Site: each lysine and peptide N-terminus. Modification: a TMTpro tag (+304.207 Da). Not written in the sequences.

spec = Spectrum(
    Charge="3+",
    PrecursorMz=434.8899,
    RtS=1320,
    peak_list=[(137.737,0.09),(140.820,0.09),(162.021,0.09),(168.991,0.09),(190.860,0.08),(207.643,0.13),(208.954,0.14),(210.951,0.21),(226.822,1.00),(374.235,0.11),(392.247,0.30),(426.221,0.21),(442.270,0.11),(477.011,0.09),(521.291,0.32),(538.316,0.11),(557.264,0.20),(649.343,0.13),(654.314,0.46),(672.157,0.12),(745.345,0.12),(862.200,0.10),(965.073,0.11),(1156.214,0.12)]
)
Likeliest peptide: SEQPMNHR
Estimated confidence: confident, 99%
Mods: only the fixed ones
Chemical formula: C47[13C]7H88N16[15N]2O17S
Precursor mass error: +0.6 ppm
Explained intensity: 36%
Backbone bonds with an ion: 5 of 7
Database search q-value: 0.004
Protein match: Protein with DnaJ domain (Bd0677, Q6MQ10)
Position in protein: 226-233
Observed mass: 1301.648 Da
Labelled peaks: y3 426.221, y4 557.264, y5 654.314, b1 392.247, b2 521.291, b3 649.343

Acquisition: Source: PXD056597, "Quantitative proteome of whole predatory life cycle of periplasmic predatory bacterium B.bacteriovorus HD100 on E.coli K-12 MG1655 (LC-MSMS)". Species of origin: Bdellovibrio bacteriovorus HD100. Sample conditions: strain: HD100 and K-12 MG1655; material: cell pellet; genotype: wild type; medium: Ca/HEPES buffer. Proteins were cut into peptides with trypsin. Which instrument? Orbitrap Fusion Lumos.